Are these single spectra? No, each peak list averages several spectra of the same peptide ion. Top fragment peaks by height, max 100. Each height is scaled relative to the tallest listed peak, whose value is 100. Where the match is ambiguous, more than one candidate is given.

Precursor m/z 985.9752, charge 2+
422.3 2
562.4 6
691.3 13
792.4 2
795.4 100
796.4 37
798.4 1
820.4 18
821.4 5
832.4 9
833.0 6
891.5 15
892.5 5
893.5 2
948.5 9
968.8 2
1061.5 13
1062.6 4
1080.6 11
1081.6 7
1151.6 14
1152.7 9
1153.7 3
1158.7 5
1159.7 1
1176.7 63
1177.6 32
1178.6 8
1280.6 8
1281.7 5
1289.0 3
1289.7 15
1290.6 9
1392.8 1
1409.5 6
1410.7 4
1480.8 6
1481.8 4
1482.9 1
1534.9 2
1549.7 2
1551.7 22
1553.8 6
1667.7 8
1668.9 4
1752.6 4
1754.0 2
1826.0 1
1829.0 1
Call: [iTRAQ8plex]-DAAEEAGIDLPYSC[Carbamidomethyl]R - fairly high, 85% or [iTRAQ8plex]-DAAEEAGLDLPYSC[Carbamidomethyl]R - very low, 10%
Formula: C76[13C]7H131N22[15N]O30S
Bond coverage: 11 of 14
Labelled peaks, taking the likeliest candidate: 422.3 y3; 795.4 y6; 1080.6 y9; 1151.6 y10; 1280.6 y11; 1409.5 y12; 1480.8 y13; 1551.7 y14; 562.4 b3; 691.3 b4; 820.4 b5; 891.5 b6; 948.5 b7; 1061.5 b8; 1176.7 b9; 1289.7 b10; 1549.7 b12; 1158.7 b9-H2O; 792.4 a5; 796.4 y6 isotope; 821.4 b5 isotope; 1081.6 y9 isotope; 1152.7 y10 isotope; 1159.7 b9-H2O isotope; 1177.6 b9 isotope; 1281.7 y11 isotope; 1290.6 b10 isotope; 1410.7 y12 isotope; 1481.8 y13 isotope

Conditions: Sample from Arabidopsis thaliana. Dissociation method: CID. Fragments were measured at unit resolution, so match them within 0.5 m/z.